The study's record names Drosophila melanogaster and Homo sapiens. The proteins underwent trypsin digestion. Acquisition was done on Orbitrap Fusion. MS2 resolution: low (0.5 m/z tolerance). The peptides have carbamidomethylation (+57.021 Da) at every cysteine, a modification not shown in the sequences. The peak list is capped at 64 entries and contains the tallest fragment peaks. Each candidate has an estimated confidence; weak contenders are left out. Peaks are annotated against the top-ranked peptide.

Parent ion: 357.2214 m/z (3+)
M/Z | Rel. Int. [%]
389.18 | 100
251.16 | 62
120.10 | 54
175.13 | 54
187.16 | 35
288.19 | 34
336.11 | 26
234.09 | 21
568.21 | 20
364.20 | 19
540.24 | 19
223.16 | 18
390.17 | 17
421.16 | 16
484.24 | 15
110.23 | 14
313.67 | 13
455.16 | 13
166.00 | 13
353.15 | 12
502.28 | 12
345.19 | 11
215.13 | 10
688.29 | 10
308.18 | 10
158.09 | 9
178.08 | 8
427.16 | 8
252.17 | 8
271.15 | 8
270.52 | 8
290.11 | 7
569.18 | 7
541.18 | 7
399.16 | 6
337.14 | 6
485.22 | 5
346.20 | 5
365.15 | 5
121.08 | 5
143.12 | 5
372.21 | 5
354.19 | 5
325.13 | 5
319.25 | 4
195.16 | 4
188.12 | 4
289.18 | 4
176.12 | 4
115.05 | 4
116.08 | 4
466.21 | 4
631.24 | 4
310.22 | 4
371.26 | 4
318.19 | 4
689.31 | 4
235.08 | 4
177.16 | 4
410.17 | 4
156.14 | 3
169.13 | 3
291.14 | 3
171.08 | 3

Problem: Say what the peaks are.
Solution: 175.13 y1 +R, 288.19 y2 +I, 389.18 y3 +T, 502.28 y4 +L, 325.13 y5^2 +F, 410.17 y7^2 +LG, 251.16 b2 +LH, 364.20 b3 +L, 421.16 b4 +G, 568.21 b5 +F, 158.09 y1-NH3, 271.15 y2-NH3, 372.21 y3-NH3, 484.24 y4-H2O, 223.16 a2, 336.11 a3, 120.10 imm(F), 365.15 b3 iso1, 390.17 y3 iso1, 485.22 y4-H2O iso1, 569.18 b5 iso1

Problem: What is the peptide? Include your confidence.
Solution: LHLGFLTIR (prob. 99%)

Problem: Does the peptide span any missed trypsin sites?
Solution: No, none.

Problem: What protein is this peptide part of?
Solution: Putative RNA-binding protein Alsin2 (Alsin2, Q9VVI1, Drosophila melanogaster), residues 219 to 227.

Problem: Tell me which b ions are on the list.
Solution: b2, b3, b4 and b5.